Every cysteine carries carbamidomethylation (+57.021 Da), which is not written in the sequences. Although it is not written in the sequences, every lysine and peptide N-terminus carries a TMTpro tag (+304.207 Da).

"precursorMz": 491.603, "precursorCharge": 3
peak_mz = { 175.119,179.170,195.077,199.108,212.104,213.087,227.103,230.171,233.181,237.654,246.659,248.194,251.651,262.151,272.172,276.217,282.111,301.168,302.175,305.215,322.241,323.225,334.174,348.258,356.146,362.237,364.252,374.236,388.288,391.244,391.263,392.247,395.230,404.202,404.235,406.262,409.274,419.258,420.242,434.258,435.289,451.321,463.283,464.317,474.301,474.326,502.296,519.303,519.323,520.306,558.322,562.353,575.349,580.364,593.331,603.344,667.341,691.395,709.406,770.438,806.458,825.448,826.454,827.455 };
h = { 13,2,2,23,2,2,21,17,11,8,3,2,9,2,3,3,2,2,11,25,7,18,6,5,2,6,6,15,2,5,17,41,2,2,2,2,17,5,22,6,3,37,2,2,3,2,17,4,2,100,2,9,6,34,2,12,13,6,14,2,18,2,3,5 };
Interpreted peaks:
y1 +K 451.321
y2 +E 580.364
y3 +E 709.406
y4 +P 806.458
b1 +S 392.247
b2 +Q 520.306
b3 +M(+15.99) 667.341
y2-H2O 562.353
y3-H2O 691.395
b2-H2O 502.296
b3-CH4SO 603.344
a1 364.252
internal PE-CO 199.108
internal PE 227.103
internal PEE 356.146
whole tag 305.215
Rank 1: SQM(+15.99)PEEK
Probability: 0.99
Formula: C50[13C]14H107N11[15N]4O21S; Calculated mass: 1471.7838 Da; Explained intensity: 58%; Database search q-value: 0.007; Source protein: Plasma membrane calcium-transporting ATPase 2 (Atp2b2, P11506); Residues: 589-595; Protein's organism: Rattus norvegicus; Measured neutral mass: 1471.787 Da

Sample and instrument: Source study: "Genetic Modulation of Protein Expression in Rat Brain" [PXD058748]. The sample comes from Rattus norvegicus. The sample: material: whole brain. The protein sample was treated with trypsin for digestion. Instrument: Orbitrap Fusion, HCD.